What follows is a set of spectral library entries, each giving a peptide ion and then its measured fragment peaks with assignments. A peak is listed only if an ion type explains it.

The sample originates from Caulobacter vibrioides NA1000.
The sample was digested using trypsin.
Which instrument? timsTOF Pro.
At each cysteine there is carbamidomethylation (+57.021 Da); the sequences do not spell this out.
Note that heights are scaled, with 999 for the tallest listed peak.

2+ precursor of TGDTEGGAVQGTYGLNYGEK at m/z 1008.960
375.154 44 b4
496.244 19 y4
504.191 23 b5
561.212 32 b6
610.285 61 y5
671.263 86 b8-18
689.276 54 b8
723.364 27 y6
780.383 35 y7
788.344 126 b9
898.388 21 b10-18
943.439 45 y8
999.958 66 prec-18^2+
1044.495 21 y9
1074.461 40 b12
1229.573 23 y11
1230.580 29 y11 iso1
1328.644 56 y12
1407.640 14 b15
2016.917 999 prec
Confidence: 0.99

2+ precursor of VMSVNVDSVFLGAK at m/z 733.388
318.153 171 b3
535.330 148 y5
630.322 202 b6
721.427 260 y7
724.377 222 prec-18^2+
724.888 225 prec-17^2+
727.342 249 b7-18
836.449 645 y8
935.512 148 y9
1049.562 525 y10
1235.669 93 y12
1465.775 999 prec
Confidence: 0.99

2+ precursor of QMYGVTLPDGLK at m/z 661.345
260.105 52 b2
405.162 49 b3-18
406.142 153 b3-17
432.238 98 y4
450.268 59 y9^2+
463.166 393 b4-17
529.296 982 y5
642.376 179 y6
652.338 999 prec-18^2+
743.425 668 y7
775.374 81 b7-18
842.500 74 y8
899.518 288 y9
1044.482 55 b10-18
1062.578 675 y10
Confidence: 0.99